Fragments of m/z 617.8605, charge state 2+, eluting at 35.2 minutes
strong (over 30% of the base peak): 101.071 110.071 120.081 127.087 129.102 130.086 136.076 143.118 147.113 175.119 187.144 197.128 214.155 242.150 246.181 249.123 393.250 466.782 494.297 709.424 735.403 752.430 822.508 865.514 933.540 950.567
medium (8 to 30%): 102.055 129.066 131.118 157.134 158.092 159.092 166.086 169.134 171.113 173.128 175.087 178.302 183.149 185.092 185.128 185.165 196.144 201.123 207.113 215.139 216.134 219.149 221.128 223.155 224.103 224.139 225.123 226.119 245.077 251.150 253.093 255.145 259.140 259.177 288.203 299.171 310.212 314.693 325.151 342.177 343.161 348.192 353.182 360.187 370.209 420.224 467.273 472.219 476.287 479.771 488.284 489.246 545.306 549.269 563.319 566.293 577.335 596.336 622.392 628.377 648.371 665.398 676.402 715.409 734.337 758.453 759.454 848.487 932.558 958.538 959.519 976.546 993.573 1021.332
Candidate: AGIQLSK[Carbamyl]TFVK
Probability: 0.90
Runners-up: none in contention
Modified residues: carbamylation on K7; Formula: C56H95N15O16; Monoisotopic mass: 1233.7081 Da; Mass error: -1.4 ppm; Bonds covered: 9 of 10; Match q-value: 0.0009; Measured neutral mass: 1233.706 Da
Fragment matches: 242.150 b3, 494.297 y4, 120.081 imm(F), 129.102 y1-H2O, 147.113 y1, 735.403 y6-NH3, 752.430 y6, 393.250 y3, 101.071 a2, 865.514 y7, 246.181 y2, 214.155 a3, 130.086 y1-NH3, 976.546 y8-NH3, 848.487 y7-NH3, 299.171 int(GIQ), 370.209 b4, 129.066 b2, 360.187 int(SK[Carbamyl]T), 342.177 int(SK[Carbamyl]T-H2O), 476.287 y4-H2O, 224.139 b3-H2O, 348.192 int(TFV), 648.371 y5-NH3, 993.573 y8, 488.284 y8-H2O++, 353.182 b4-NH3, 420.224 int(K[Carbamyl]TF), 665.398 y5

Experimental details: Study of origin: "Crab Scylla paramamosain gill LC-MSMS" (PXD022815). The origin of the sample is Scylla paramamosain. Digestion was done with trypsin. Instrument = Orbitrap Fusion Lumos; fragmentation = HCD.